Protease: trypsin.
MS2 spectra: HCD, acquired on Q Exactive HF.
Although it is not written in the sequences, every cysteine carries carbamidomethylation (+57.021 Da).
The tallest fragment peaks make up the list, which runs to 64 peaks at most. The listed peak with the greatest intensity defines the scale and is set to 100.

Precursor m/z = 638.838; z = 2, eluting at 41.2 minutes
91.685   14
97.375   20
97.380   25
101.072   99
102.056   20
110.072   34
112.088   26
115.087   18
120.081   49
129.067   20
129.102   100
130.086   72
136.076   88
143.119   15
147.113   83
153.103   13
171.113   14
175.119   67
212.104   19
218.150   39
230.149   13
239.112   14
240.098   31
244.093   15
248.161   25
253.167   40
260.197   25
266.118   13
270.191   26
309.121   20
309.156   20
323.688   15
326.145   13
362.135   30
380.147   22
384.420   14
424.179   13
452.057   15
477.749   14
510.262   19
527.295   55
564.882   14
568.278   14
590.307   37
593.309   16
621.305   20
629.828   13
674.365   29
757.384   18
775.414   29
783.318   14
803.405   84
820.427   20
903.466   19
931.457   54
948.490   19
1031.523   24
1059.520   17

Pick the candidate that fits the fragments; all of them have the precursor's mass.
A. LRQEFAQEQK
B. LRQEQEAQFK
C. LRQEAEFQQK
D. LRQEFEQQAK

D; LRQEFEQQAK.

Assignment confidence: confident
Ion assignments:
- y1, 147.113
- y2, 218.150
- b2, 270.191
- b4, 527.295
- b5, 674.365
- b6, 803.405
- b7, 931.457
- b8, 1059.520
- y1-H2O, 129.102
- y1-NH3, 130.086
- b2-NH3, 253.167
- b4-NH3, 510.262
- a6, 775.414
- a7, 903.466
- a8, 1031.523
- precursor-H2O 2+, 629.828
- imm(Q), 101.072
- imm(E), 102.056
- imm(R-NH3), 112.088
- imm(F), 120.081